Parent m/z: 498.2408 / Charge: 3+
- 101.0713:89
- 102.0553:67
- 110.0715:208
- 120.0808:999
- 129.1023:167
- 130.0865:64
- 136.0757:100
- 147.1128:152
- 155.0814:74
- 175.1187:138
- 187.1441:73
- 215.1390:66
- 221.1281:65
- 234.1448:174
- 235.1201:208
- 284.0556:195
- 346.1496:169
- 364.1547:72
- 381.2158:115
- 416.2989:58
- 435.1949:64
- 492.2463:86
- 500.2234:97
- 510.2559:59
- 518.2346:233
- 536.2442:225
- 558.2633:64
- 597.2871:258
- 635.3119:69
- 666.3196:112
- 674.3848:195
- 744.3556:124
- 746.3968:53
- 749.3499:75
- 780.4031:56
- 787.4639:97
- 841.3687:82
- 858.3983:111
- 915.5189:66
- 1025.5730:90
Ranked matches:
  HPEATVNFSEFSK	0.99
Mods: none | Calculated monoisotopic mass: 1491.6994 Da | Precursor error: +0.8 ppm | Explained intensity: 69% | Bond coverage: 11 of 12 | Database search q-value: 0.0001 | Protein's organism: Danio rerio | Order not shown by the fragments: H1-P2
Identified fragments:
y1	147.1128
y2	234.1448
y3	381.2158
y4	510.2559
y5	597.2871
y6	744.3556
y7	858.3983
b2	235.1201
b3	364.1547
b4	435.1949
b5	536.2442
b6	635.3119
b7	749.3499
y1-H2O	129.1023
y1-NH3	130.0865
y4-H2O	492.2463
y7-NH3	841.3687
b3-H2O	346.1496
b5-H2O	518.2346
immonium E	102.0553
immonium H	110.0715
immonium F	120.0808

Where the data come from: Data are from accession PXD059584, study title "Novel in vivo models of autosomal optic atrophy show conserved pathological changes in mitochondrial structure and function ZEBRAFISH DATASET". The sample comes from Danio rerio. The proteins were cleaved with trypsin. The peptides were measured on Q Exactive. These are deconvoluted peaks, so an ion of higher charge, the precursor included, can appear at its 1+ m/z.